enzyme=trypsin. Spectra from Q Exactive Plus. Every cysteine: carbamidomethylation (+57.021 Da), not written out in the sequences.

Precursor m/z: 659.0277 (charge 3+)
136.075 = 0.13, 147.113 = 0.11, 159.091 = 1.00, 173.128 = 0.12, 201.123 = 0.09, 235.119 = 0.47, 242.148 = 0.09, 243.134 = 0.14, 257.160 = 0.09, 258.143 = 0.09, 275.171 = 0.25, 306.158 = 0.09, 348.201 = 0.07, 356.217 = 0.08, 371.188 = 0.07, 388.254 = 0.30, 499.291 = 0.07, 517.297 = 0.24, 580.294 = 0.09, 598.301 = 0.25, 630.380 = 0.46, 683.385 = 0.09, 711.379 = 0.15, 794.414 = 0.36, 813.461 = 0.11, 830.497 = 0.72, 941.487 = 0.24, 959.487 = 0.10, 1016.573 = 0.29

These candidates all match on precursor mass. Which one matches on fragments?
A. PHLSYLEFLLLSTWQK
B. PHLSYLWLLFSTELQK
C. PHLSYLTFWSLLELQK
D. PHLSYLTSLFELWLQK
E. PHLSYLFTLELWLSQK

C.

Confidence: 99%
Assignments:
immonium Y	136.075
y1	147.113
immonium W	159.091
LS-CO internal	173.128
LS internal	201.123
b2	235.119
LQ internal	242.148
LE internal	243.134
y2-H2O	257.160
y2-NH3	258.143
y2	275.171
b3	348.201
LLE internal	356.217
y3	388.254
y4-H2O	499.291
y4	517.297
b5	598.301
y5	630.380
a6	683.385
b6	711.379
b13^2	794.414
y7-NH3	813.461
y7	830.497
b8-H2O	941.487
b8	959.487
y8	1016.573